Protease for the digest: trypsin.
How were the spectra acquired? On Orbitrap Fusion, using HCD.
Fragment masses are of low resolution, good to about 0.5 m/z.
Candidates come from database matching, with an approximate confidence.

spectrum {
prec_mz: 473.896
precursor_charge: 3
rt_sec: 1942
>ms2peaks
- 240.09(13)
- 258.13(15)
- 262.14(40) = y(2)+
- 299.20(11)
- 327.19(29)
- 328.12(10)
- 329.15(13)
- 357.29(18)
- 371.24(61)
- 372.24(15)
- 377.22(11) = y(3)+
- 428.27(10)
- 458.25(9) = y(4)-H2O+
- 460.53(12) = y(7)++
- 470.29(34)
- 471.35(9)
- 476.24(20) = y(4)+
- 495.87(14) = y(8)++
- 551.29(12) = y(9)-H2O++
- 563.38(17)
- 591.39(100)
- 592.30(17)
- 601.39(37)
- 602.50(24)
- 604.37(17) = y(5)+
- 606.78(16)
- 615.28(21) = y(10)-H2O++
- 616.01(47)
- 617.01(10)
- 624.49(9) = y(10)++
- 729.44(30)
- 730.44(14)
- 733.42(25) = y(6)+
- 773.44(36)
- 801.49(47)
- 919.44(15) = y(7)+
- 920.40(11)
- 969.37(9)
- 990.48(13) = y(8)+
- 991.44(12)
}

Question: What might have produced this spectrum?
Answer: TAQEAWEKVDDK (confidence 0.99)

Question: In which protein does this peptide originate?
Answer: Protein CURVATURE THYLAKOID 1B, chloroplastic (CURT1B, Q8LCA1), residues 89 to 100.

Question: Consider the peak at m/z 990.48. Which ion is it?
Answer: Identity of m/z 990.48: y(8)+ - the last 8 residues (AWEKVDDK), charge 1+.

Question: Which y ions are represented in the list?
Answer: y2, y3, y4, y5, y6, y7, y8 and y10.

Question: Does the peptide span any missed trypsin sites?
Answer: 1 in total, after K8.